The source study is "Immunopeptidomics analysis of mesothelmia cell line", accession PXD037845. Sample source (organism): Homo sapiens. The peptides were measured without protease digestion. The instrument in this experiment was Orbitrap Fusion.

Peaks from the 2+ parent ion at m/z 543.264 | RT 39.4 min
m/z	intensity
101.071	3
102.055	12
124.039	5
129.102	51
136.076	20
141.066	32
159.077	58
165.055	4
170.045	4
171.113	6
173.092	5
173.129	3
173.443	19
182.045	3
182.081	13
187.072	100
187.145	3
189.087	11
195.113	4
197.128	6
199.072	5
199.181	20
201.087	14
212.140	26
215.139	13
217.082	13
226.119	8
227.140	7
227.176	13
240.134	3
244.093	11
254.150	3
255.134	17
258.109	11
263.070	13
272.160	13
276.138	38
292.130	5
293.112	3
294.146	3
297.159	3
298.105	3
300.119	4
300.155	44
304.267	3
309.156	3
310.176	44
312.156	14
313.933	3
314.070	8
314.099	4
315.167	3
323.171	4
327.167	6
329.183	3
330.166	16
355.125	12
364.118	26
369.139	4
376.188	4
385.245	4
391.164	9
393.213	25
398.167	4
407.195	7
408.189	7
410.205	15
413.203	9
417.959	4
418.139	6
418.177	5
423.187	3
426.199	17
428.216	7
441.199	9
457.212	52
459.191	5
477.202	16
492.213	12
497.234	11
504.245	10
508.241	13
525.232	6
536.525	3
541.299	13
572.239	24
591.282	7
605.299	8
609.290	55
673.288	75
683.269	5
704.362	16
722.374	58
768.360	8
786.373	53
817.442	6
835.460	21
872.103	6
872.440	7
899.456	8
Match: GEILTDM(ox)KY - high
Modified residues: oxidation on M7 | Chemical formula: C47H76N10O17S | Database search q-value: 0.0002 | Organism: Homo sapiens
Fragment ions:
102.055: E immonium
136.076: Y immonium
159.077: a2
182.081: y1
187.072: b2
272.160: a3
300.155: b3
310.176: y2
312.156: LTD-H2O internal
330.166: LTD internal
364.118: TDM(ox) internal
391.164: DM(ox)K internal
393.213: y3-CH4SO
457.212: y3
477.202: LTDM(ox) internal
492.213: TDM(ox)K internal
508.241: y4-CH4SO
572.239: y4
609.290: y5-CH4SO
673.288: y5
722.374: y6-CH4SO
768.360: y6-H2O
786.373: y6
835.460: y7-CH4SO
899.456: y7